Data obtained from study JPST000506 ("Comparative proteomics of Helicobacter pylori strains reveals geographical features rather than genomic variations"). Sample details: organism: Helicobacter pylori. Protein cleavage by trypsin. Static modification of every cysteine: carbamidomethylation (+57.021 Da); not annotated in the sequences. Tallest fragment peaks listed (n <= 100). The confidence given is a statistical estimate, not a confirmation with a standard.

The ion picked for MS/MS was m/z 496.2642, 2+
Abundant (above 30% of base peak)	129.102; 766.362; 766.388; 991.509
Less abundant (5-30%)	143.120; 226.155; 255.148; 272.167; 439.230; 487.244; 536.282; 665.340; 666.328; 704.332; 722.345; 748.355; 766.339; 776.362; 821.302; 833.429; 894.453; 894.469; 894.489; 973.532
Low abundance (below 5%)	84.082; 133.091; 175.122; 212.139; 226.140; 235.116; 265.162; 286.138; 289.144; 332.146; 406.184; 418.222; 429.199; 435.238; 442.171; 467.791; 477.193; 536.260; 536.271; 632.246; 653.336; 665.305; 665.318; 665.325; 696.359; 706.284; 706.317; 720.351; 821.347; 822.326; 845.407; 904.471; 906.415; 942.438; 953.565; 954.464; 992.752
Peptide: PKTETYPR 90%
Modifications: none | Molecular formula: C44H70N12O14 | Backbone bonds with an ion: 7 of 7 | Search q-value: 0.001
What each peak is:
84.082: Imm-K-NH3
175.122: y1
226.155: b2
255.148: y2-NH3
272.167: y2
332.146: internal TET
435.238: y3
439.230: y7-NH3++
536.282: y4
665.325: y5
720.351: b6
748.355: y6-H2O
766.362: y6
894.469: y7